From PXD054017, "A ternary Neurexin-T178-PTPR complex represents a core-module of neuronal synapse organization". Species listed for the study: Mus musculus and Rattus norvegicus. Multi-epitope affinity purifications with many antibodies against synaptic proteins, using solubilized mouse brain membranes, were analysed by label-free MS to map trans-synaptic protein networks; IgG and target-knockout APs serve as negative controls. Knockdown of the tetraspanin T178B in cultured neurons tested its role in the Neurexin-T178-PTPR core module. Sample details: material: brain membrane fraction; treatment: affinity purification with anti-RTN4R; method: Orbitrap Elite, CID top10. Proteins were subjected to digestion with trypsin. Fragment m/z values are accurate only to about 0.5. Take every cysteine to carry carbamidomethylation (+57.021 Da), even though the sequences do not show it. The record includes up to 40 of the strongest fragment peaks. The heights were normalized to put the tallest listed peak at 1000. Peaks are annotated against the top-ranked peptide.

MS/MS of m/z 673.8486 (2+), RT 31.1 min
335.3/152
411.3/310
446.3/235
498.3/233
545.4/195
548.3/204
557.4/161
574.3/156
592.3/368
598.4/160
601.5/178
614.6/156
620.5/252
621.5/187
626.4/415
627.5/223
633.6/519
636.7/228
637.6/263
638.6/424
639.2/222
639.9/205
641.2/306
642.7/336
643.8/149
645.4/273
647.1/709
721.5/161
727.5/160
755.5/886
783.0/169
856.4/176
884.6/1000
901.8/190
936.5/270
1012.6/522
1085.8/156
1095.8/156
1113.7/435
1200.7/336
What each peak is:
m/z 335.3: y3
m/z 592.3: y5
m/z 721.5: y6
m/z 936.5: y8
m/z 411.3: b3
m/z 498.3: b4
m/z 626.4: b5
m/z 755.5: b6
m/z 884.6: b7
m/z 1012.6: b8
m/z 1113.7: b9
m/z 557.4: b9++
m/z 1200.7: b10
m/z 446.3: y4-NH3
m/z 574.3: y5-H2O
m/z 727.5: a6
m/z 627.5: b5 iso1
Ranked matches:
  [Formyl]-RLLSQEEQTSK [likely, 70%]
Precursor neutral mass: 1345.683 Da